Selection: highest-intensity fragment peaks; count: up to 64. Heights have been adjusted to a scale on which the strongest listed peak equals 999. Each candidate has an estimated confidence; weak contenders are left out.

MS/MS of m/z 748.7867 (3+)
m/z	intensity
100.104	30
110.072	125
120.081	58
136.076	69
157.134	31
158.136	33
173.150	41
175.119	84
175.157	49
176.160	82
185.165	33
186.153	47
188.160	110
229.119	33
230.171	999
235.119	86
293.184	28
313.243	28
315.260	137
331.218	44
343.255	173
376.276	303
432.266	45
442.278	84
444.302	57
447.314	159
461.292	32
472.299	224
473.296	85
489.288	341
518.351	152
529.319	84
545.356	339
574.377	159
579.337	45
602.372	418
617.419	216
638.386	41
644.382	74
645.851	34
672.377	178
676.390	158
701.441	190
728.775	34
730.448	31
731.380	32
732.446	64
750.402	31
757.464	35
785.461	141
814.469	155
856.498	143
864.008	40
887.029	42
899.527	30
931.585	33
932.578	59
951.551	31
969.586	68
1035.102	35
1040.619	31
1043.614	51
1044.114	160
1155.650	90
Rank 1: (+229.16)-LEGE(+14.02)LALADK(+229.16)DVAAK(+229.16) (90%)
Modified residues: a TMT 6/10/11-plex tag on the N-terminus, methylation on E4, a TMT 6/10/11-plex tag on K10 and a TMT 6/10/11-plex tag on K15; Chemical formula: C92[13C]12H177N20[15N]3O30; Calculated mass: 2243.3345 Da; Precursor mass error: +1.7 ppm; Cleavages seen: 14 of 14; Species: Mus musculus; Measured neutral mass: 2243.338 Da
Interpreted peaks: 230.17 = tag ion; 315.26 = a1+; 343.26 = b1+; 376.28 = y1+; 444.30 = a2+; 447.31 = y2+; 472.30 = b2+; 473.30 = internal-DK(+229.16); 518.35 = y3+; 529.32 = b3+; 545.36 = y6++; 617.42 = y4+; 638.39 = y8++; 644.38 = a4+; 672.38 = b4+; 730.45 = y10++; 732.45 = y5+; 757.46 = a5+; 785.46 = b5+; 814.47 = b11++; 856.50 = b6+; 864.01 = b12++; 887.03 = y13++; 899.53 = b13++; 951.55 = y14++; 969.59 = b7+; 1040.62 = b8+; 1155.65 = b9+

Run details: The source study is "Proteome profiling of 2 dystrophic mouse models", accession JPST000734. This one is from Mus musculus. Conditions of this sample: strain: C57BL/6 background; material: tibialis anterior muscle; health: mixed: healthy and Duchenne muscular dystrophy models; time: 16 weeks of age; multiplexed genotypes: wild type, mdx, mdx52 (3 mice each); fraction: IEF fraction 49. Proteins were cut into peptides with trypsin. Acquisition: HCD on Q Exactive.